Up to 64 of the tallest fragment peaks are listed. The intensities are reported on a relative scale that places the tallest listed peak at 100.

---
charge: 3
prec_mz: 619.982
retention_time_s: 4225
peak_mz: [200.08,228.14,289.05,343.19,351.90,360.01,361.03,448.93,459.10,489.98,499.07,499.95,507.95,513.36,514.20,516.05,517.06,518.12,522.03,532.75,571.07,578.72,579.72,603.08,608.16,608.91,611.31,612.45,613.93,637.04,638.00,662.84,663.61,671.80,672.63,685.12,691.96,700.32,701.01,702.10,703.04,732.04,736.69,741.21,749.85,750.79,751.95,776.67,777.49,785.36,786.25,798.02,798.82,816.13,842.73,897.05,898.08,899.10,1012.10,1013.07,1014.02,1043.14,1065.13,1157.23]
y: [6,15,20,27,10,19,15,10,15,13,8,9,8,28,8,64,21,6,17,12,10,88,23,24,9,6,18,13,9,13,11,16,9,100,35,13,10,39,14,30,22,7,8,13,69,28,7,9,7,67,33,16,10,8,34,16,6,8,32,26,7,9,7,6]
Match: HETANIETFLWGVANR, probability 99%
PTMs: none; Theoretical neutral mass: 1856.9169 Da; Share of listed intensity explained: 51%; Cleavages seen: 8 of 15; Observed mass: 1856.924 Da; Order not shown by the fragments: H1-T8
What each peak is:
m/z 289.05: y2
m/z 360.01: y3
m/z 448.93: b8 2+
m/z 459.10: y4
m/z 499.07: y5-NH3
m/z 516.05: y5
m/z 517.06: y5 iso1
m/z 522.03: b9 2+
m/z 578.72: b10 2+
m/z 613.93: precursor-H2O 3+
m/z 662.84: b11-H2O 2+
m/z 671.80: b11 2+
m/z 685.12: y6-NH3
m/z 700.32: b12 2+
m/z 702.10: y6
m/z 749.85: b13 2+
m/z 785.36: b14 2+
m/z 842.73: b15 2+
m/z 1043.14: b9

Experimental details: Enzyme: trypsin. MS2 fragmentation method: CID. Fragment tolerance: 0.5 m/z.